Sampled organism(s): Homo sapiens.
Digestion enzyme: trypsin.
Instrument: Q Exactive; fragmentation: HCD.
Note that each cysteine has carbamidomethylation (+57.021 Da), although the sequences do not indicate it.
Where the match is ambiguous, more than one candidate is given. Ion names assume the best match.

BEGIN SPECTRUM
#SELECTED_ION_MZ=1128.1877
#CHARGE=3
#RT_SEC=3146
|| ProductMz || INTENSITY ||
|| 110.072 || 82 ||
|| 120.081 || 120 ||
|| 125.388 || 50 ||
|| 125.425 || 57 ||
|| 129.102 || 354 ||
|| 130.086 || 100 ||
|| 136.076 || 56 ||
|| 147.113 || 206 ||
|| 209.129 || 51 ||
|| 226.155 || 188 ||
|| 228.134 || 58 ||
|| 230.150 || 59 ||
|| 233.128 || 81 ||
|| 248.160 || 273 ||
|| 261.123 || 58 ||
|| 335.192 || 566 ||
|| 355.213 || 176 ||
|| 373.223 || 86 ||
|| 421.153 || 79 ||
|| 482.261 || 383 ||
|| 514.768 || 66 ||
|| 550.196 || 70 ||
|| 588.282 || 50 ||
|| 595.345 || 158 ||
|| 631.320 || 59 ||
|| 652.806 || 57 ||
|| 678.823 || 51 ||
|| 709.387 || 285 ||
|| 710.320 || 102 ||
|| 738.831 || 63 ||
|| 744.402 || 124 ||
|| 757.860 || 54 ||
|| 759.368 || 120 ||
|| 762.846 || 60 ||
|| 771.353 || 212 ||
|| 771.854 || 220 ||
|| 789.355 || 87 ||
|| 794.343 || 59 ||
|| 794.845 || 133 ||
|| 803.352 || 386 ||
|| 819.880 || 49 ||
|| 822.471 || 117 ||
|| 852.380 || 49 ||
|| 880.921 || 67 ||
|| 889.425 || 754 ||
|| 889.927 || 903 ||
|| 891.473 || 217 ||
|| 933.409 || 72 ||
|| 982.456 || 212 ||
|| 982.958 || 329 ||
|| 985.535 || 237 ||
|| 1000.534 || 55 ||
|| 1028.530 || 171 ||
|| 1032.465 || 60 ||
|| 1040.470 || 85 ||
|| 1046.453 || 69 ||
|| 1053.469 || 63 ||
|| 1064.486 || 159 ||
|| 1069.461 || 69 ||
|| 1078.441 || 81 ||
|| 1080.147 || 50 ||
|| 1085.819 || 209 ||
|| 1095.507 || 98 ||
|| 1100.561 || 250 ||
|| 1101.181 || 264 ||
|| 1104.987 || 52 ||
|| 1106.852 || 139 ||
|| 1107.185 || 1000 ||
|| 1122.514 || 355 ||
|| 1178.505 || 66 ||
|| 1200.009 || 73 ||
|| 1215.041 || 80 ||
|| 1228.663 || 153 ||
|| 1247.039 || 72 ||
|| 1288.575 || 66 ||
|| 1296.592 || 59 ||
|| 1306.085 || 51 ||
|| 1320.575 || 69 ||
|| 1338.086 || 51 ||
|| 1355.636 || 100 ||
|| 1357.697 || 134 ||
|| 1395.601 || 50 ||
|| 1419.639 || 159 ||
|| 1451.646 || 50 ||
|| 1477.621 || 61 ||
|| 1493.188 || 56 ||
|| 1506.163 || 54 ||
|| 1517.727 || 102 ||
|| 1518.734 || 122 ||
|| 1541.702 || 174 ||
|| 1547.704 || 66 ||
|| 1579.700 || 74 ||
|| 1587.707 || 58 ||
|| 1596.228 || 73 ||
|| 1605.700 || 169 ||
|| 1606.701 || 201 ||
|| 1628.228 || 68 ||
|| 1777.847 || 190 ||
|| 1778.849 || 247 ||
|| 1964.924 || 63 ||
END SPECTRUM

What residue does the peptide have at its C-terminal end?
Lysine (K)

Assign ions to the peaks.
889.927: y14^2+ M+1, 889.425: y14^2+, 335.192: y3, 803.352: b14^2+, 482.261: y4, 1122.514: precursor-17^3+, 129.102: y1-18, 982.958: y16^2+ M+1, 709.387: y6, 248.160: y2, 1100.561: y9, 1778.849: y14 M+1, 985.535: y8, 891.473: b8, 982.456: y16^2+, 147.113: y1, 1606.701: b14 M+1, 1777.847: y14, 226.155: b2, 355.213: b3-18, 1541.702: b14-64, 1028.530: b9, 1605.700: b14, 1419.639: b12, 595.345: y5, 1228.663: y10, 1106.852: precursor-64^3+, 1357.697: y11, 794.845: b14-17^2+, 744.402: b7, 1518.734: y12 M+1, 759.368: y12^2+, 120.081: imm. F, 822.471: y7, 710.320: b12^2+, 1517.727: y12, 1355.636: b12-64, 130.086: y1-17, 373.223: b3, 110.072: imm. H, 233.128: int. PY-28, 421.153: int. PYC, 933.409: b16^2+, 550.196: int. EPYC, 514.768: b9^2+, 738.831: b13^2+, 631.320: b6, 230.150: y2-18, 794.343: b14-18^2+, 228.134: int. IN, 261.123: int. PY, 652.806: b11^2+, 136.076: imm. Y, 1000.534: a9, 209.129: b2-17, 588.282: b10^2+

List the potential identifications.
KPFGNSLFHM[Oxidation]EDGEPYCEKDYINLFSTK, confident

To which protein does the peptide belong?
LIM domain-binding protein 3 (LDB3, O75112), residues 641 to 668.

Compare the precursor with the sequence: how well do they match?
The error is +2.7 ppm, given a calculated m/z of 1128.1847.

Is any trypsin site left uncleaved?
Yes; the enzyme missed 1, after K19.